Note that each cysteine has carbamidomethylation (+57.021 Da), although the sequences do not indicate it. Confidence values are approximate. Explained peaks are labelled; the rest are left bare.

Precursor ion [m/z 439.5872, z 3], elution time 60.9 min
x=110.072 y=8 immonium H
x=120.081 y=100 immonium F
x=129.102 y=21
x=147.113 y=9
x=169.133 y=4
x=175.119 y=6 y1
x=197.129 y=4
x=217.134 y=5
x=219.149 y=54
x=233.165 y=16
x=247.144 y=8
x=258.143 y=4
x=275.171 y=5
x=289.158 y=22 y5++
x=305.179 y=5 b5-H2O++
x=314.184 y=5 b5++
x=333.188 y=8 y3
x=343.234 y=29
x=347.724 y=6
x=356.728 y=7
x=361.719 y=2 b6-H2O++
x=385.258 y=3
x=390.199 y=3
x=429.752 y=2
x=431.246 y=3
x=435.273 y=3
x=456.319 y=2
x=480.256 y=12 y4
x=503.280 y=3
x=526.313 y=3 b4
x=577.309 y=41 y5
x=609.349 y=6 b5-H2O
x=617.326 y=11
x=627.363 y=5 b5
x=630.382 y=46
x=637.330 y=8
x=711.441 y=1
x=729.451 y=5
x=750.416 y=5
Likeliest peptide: KLFHTIPFGTR - 99%
Mods: none | Elemental formula: C63H97N17O14 | Monoisotopic mass: 1315.7401 Da | Mass error: -0.2 ppm | Intensity explained: 45% | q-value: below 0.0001 | Protein match: Saposin B-type domain-containing protein (spp-5, Q86FL8) | Residues: 59-69 | Species: Caenorhabditis elegans | Neutral mass: 1315.740 Da | Order not fixed by the main ion series: K1-H4, G9-T10
Likely co-fragmented peptide: FVSSLPVK, 2+, precursor 438.76. Ions: y1 147.113, b2 247.144, y3 343.234, y4 456.319, y6 630.382, y7 729.451

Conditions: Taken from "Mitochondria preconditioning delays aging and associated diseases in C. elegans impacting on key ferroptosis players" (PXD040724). Derived from Caenorhabditis elegans. The study asks whether mild iron depletion, through frataxin silencing or the iron chelator bipyridine, protects C. elegans against hypoxia-, age- and proteotoxicity-induced neuromuscular decline, possibly by counteracting ferroptosis. Proteomics of worm lysates was used to examine the mechanism. The sample: material: whole worms; extract: tryptic digest of worm lysate. The digestion used trypsin. Recorded on Q Exactive.